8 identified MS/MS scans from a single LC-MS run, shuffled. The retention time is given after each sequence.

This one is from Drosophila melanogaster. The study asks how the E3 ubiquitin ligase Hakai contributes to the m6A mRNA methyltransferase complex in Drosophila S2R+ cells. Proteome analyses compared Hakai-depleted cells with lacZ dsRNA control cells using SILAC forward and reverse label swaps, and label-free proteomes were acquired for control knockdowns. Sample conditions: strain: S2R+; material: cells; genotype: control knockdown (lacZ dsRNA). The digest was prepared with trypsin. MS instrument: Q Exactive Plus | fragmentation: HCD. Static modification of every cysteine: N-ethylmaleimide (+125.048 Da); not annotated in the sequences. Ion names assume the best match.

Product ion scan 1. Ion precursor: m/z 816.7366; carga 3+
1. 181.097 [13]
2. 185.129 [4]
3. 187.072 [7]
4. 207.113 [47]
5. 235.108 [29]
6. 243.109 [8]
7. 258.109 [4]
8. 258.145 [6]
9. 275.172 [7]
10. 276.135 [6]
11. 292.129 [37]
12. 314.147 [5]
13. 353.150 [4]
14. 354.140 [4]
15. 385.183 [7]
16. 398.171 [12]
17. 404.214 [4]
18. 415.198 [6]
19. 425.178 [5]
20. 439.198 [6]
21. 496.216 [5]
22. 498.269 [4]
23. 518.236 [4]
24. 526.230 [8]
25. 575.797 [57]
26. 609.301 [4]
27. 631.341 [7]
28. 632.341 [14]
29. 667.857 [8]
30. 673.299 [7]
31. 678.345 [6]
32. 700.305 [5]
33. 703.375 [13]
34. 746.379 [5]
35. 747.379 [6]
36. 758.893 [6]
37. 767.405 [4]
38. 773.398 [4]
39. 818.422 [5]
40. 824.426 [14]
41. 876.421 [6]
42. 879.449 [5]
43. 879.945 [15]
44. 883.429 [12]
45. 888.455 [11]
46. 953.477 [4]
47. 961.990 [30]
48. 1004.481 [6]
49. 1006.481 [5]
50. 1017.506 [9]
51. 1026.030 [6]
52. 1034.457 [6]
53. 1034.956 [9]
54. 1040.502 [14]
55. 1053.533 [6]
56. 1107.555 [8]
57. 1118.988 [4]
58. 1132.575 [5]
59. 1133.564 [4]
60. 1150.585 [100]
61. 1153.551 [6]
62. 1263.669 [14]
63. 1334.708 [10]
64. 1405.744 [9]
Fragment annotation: 275.172 (y2) | 404.214 (y3) | 631.341 (y5) | 883.429 (y7) | 1053.533 (y9) | 1150.585 (y10) | 575.797 (y10++) | 1263.669 (y11) | 632.341 (y11++) | 1334.708 (y12) | 667.857 (y12++) | 1405.744 (y13) | 703.375 (y13++) | 767.405 (y14++) | 824.426 (y15++) | 888.455 (y16++) | 961.990 (y17++) | 1107.555 (y19++) | 235.108 (b2) | 398.171 (b3) | 526.230 (b4) | 673.299 (b5) | 258.145 (y2-NH3) | 1132.575 (y10-H2O) | 1133.564 (y10-NH3) | 758.893 (y14-NH3++) | 879.449 (y16-H2O++) | 879.945 (y16-NH3++) | 953.477 (y17-NH3++) | 1017.506 (y18-NH3++) | 207.113 (a2) | 185.129 (internal AL) | 243.109 (internal QN) | 258.109 (internal EQ) | 276.135 (internal QF) | 292.129 (internal YQ) | 314.147 (internal NQA) | 385.183 (internal NQAA) | 439.198 (internal FYQ) | 518.236 (internal QFQN)
Putative peptide: SFYQFQNQAALPGLHDQVEQK
Est. probability: 0.99
Eluted at 147.9 min

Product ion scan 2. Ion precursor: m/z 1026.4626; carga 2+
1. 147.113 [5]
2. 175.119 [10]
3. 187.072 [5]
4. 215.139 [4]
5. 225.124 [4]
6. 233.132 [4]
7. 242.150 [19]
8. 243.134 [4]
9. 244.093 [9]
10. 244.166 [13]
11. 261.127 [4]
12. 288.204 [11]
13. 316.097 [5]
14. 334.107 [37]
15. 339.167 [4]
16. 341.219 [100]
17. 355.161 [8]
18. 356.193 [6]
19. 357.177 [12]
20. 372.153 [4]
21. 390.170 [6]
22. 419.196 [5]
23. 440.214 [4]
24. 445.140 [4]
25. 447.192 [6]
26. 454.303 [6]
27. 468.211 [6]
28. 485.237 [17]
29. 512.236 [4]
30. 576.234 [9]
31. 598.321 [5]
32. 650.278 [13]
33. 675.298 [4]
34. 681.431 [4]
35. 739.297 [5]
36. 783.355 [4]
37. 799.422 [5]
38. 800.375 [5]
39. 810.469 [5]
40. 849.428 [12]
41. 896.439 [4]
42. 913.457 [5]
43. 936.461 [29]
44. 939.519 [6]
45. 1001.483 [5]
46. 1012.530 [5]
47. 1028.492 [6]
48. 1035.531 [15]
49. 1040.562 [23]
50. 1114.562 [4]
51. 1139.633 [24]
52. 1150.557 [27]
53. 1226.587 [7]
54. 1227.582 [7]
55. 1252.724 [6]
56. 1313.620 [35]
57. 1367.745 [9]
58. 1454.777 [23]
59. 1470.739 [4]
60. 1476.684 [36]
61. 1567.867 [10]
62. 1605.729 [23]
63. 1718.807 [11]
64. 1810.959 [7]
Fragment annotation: 175.119 (y1) | 288.204 (y2) | 849.428 (y6) | 936.461 (y7) | 1035.531 (y8) | 1150.557 (y9) | 1313.620 (y10) | 1476.684 (y11) | 1605.729 (y12) | 1718.807 (y13) | 187.072 (b2) | 334.107 (b3) | 447.192 (b4) | 576.234 (b5) | 739.297 (b6) | 316.097 (b3-H2O) | 512.236 (b5-CH4SO) | 675.298 (b6-CH4SO) | 419.196 (a4) | 390.170 (internal EM[Oxidation]I)
Putative peptide: GEM[Oxidation]IEYYDVSGCYILR
Est. probability: 0.99
Probably co-isolated: IQNELSDIVTEEVQIPPK, 2+, precursor 1026.55. Ions: 147.113 (y1) | 242.150 (b2) | 244.166 (y2) | 341.219 (y3) | 356.193 (b3) | 454.303 (y4) | 485.237 (b4) | 598.321 (b5) | 681.431 (y6) | 800.375 (b7) | 810.469 (y7) | 913.457 (b8) | 939.519 (y8) | 1012.530 (b9) | 1040.562 (y9) | 1139.633 (y10) | 1252.724 (y11) | 1367.745 (y12) | 1454.777 (y13) | 1470.739 (b13) | 1567.867 (y14)
Eluted at 189.9 min

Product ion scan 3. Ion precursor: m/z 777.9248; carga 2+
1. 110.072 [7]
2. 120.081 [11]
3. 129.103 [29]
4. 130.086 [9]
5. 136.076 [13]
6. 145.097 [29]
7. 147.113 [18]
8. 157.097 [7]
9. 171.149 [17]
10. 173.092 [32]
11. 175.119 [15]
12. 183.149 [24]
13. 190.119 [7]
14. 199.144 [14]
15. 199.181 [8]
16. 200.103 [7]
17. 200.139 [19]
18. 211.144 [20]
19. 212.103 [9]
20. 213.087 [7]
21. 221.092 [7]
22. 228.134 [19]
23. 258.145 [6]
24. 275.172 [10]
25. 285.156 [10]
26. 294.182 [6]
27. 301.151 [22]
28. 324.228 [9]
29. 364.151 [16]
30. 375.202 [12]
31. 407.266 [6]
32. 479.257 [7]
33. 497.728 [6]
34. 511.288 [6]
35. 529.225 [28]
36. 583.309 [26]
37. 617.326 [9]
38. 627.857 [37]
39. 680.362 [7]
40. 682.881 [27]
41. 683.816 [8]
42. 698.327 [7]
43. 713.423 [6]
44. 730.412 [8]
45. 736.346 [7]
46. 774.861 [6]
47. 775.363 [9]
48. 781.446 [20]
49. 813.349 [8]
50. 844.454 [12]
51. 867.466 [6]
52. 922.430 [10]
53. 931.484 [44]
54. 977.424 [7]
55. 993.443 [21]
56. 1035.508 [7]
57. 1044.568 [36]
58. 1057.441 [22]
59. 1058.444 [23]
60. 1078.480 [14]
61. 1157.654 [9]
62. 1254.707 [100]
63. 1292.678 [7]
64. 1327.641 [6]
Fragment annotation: 147.113 (y1) | 275.172 (y2) | 617.326 (y5) | 730.412 (y6) | 844.454 (y7) | 931.484 (y8) | 1044.568 (y9) | 1157.654 (y10) | 1254.707 (y11) | 627.857 (y11++) | 173.092 (b2) | 301.151 (b3) | 511.288 (b5) | 129.103 (y1-H2O) | 130.086 (y1-NH3) | 258.145 (y2-NH3) | 682.881 (y12-H2O++) | 145.097 (a2) | 183.149 (internal PI-CO) | 200.103 (internal AQ) | 200.139 (internal NL-CO) | 211.144 (internal PI) | 228.134 (internal NL) | 324.228 (internal PII)
Putative peptide: TAQPIISNLNDIQK
Est. probability: 0.99
Eluted at 126.0 min

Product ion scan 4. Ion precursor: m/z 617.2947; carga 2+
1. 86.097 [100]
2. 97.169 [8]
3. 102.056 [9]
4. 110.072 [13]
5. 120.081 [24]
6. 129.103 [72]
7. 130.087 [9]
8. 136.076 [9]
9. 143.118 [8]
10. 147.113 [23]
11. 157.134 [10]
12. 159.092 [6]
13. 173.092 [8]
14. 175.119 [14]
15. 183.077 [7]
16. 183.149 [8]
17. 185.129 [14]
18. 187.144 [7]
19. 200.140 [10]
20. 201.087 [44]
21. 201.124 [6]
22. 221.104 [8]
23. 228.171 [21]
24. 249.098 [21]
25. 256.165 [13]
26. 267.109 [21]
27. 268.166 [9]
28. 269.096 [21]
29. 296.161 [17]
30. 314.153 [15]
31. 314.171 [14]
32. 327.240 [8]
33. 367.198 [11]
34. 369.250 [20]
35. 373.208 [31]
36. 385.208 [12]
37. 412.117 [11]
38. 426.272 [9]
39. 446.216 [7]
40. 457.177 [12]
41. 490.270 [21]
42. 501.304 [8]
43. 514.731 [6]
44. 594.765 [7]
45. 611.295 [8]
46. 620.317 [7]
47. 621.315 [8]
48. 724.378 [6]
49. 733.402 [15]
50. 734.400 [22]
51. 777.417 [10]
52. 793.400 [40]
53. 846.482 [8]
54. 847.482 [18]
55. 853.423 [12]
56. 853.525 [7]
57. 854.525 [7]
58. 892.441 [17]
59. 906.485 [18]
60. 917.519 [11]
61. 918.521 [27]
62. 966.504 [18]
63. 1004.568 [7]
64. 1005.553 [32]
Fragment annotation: 147.113 (y1) | 373.208 (y3) | 501.304 (y4) | 777.417 (y6) | 892.441 (y7) | 457.177 (b3) | 129.103 (y1-H2O) | 130.087 (y1-NH3) | 314.153 (a2) | 86.097 (Imm-L/I) | 102.056 (Imm-E) | 120.081 (Imm-F)
Putative peptide: CLDFEKPEK
Est. probability: 0.99
Eluted at 135.1 min

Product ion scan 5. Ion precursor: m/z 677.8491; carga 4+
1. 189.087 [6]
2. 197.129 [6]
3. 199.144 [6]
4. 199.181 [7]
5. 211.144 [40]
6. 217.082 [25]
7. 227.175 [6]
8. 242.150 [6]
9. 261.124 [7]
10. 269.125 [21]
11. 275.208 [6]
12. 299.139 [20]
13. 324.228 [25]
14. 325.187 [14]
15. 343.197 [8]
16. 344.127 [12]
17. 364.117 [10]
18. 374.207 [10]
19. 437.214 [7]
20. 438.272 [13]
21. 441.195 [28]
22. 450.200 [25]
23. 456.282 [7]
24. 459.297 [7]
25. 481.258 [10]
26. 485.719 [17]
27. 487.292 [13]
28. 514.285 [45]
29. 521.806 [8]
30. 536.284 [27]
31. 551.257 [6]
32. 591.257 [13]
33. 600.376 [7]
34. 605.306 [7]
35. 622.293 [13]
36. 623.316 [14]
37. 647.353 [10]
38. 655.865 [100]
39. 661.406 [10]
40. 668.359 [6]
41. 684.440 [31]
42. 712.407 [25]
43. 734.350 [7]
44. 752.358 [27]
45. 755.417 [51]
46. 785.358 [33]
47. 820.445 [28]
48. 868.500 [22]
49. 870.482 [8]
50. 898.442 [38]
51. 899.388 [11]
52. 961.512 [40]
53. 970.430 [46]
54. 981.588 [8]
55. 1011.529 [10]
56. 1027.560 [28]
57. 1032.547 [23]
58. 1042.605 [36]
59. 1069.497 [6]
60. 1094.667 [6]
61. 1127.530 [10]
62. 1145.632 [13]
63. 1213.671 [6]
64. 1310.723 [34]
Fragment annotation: 275.208 (y2) | 661.406 (y5) | 1042.605 (y9) | 521.806 (y9++) | 1213.671 (y11) | 1310.723 (y12) | 655.865 (y12++) | 712.407 (y13++) | 820.445 (y15++) | 437.214 (b4) | 536.284 (b5) | 623.316 (b6) | 752.358 (b7) | 899.388 (b8) | 450.200 (b8++) | 970.430 (b9) | 485.719 (b9++) | 1069.497 (b10) | 647.353 (y12-NH3++) | 605.306 (b6-H2O) | 734.350 (b7-H2O) | 441.195 (b8-H2O++) | 189.087 (internal SE-CO) | 211.144 (internal LP) | 217.082 (internal SE) | 269.125 (internal PGN) | 364.117 (internal SEM[Oxidation])
Putative peptide: HGLEVSEM[Oxidation]AVSELPGNPNAVWTVKK
Est. probability: 0.99
Probably co-isolated: LGATIIYADFNR, 2+, precursor 677.36. Ions: 242.150 (b3) | 343.197 (b4) | 456.282 (b5) | 551.257 (y4) | 622.293 (y5) | 785.358 (y6) | 898.442 (y7) | 1011.529 (y8)
Eluted at 152.9 min

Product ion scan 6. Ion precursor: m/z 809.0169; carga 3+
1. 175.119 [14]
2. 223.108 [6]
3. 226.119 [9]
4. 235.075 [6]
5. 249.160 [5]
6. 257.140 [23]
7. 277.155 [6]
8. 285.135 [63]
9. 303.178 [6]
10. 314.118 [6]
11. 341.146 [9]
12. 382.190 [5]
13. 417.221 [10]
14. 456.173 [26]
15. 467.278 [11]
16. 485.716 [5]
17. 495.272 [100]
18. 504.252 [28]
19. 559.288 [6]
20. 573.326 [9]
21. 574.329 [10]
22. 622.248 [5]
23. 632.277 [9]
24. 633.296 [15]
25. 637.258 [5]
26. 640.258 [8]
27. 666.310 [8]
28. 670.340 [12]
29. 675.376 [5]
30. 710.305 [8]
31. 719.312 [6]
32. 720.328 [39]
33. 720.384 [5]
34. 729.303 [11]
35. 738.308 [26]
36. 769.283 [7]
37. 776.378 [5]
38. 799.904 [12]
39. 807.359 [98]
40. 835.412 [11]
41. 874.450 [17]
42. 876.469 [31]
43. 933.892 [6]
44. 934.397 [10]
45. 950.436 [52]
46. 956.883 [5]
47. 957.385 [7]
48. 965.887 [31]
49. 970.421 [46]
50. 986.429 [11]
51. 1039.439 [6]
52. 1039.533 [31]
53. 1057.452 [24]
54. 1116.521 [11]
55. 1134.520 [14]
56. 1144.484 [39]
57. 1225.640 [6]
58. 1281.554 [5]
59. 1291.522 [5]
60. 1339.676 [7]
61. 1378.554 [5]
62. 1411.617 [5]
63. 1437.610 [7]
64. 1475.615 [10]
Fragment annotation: 175.119 (y1) | 303.178 (y2) | 417.221 (y3) | 504.252 (y4) | 633.296 (y5) | 720.328 (y6) | 807.359 (y7) | 970.421 (y8) | 485.716 (y8++) | 1057.452 (y9) | 1144.484 (y10) | 1291.522 (y11) | 1378.554 (y12) | 1475.615 (y13) | 738.308 (y13++) | 965.887 (y17++) | 285.135 (b2) | 382.190 (b3) | 495.272 (b4) | 720.384 (b6) | 835.412 (b7) | 950.436 (b8) | 1134.520 (b10) | 1281.554 (b11) | 1039.439 (y9-H2O) | 637.258 (y11-H2O++) | 1411.617 (y13-CH4SO) | 729.303 (y13-H2O++) | 933.892 (y17-CH4SO++) | 956.883 (y17-H2O++) | 957.385 (y17-NH3++) | 1116.521 (b10-H2O) | 632.277 (b11-H2O++) | 1437.610 (b13-H2O) | 719.312 (b13-H2O++) | 257.140 (a2) | 467.278 (a4) | 226.119 (internal PQ) | 235.075 (internal SM[Oxidation]) | 341.146 (internal PQD) | 456.173 (internal PQDD) | 640.258 (internal PQDDPS) | 666.310 (internal PIPQDD) | 934.397 (y17-CH4SO++ 13C)
Putative peptide: HFPIPQDDPSM[Oxidation]SSYSSESNQR
Est. probability: 0.99
Eluted at 97.8 min

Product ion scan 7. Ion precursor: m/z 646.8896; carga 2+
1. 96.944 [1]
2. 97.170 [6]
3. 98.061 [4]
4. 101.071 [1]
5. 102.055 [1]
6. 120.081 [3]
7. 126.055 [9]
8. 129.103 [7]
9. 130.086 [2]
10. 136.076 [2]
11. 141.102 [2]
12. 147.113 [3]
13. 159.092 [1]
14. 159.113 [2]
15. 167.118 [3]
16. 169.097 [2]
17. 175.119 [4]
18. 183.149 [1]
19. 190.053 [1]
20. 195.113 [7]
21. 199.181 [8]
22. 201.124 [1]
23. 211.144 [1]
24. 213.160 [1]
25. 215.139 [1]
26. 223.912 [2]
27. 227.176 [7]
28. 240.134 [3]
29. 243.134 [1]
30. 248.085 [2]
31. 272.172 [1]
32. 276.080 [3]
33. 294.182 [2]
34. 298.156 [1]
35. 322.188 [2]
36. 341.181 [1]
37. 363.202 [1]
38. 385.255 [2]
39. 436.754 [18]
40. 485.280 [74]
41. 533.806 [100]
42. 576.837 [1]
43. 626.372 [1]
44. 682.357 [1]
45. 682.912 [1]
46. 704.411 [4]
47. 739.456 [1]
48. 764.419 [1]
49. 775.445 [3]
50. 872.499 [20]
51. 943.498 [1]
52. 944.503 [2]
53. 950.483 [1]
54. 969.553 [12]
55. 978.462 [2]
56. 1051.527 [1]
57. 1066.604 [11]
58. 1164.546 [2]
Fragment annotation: 175.119 (y1) | 385.255 (y3) | 704.411 (y6) | 775.445 (y7) | 872.499 (y8) | 436.754 (y8++) | 969.553 (y9) | 485.280 (y9++) | 1066.604 (y10) | 533.806 (y10++) | 227.176 (b2) | 199.181 (a2) | 141.102 (internal PA-CO) | 167.118 (internal PP-CO) | 169.097 (internal PA) | 183.149 (internal LP-CO) | 195.113 (internal PP) | 211.144 (internal LP) | 363.202 (internal PPPA) | 136.076 (Imm-Y)
Putative peptide: ILPPPAGYVPLR
Est. probability: 0.99
Eluted at 148.1 min

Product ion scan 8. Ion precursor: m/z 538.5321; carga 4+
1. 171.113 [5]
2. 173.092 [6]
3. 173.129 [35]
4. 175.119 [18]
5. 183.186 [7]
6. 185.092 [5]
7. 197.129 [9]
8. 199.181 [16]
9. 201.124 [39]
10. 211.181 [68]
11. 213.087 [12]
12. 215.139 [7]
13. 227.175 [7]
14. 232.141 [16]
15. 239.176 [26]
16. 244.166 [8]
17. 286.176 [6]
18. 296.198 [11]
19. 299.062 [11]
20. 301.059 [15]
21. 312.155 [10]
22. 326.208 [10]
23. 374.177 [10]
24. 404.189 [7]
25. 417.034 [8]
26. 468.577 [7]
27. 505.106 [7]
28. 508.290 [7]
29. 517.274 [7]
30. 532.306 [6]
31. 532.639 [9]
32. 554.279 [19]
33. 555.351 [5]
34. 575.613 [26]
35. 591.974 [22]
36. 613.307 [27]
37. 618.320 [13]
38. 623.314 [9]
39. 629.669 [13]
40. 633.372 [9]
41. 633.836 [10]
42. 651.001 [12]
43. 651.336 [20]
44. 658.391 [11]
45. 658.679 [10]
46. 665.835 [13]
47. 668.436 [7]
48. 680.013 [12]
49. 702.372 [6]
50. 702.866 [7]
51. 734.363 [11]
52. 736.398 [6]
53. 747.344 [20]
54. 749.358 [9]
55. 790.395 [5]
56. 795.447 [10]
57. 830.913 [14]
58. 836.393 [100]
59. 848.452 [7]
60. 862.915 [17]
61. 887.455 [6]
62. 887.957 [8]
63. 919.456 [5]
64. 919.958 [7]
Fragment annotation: 175.119 (y1) | 658.391 (y5) | 795.447 (y6) | 665.835 (y11++) | 734.363 (y12++) | 862.915 (y15++) | 575.613 (y15+++) | 919.456 (y16++) | 613.307 (y16+++) | 651.001 (y17+++) | 680.013 (y18+++) | 201.124 (b2) | 555.351 (b6) | 633.836 (y11-CH4SO++) | 830.913 (y15-CH4SO++) | 887.455 (y16-CH4SO++) | 296.198 (b3-H2O) | 173.129 (a2) | 651.336 (y17+++ 13C) | 887.957 (y16-CH4SO++ 13C) | 919.958 (y16++ 13C)
Putative peptide: LSLLGAEHGAM[Oxidation]M[Oxidation]LHQELLR
Est. probability: 0.99
Eluted at 154.4 min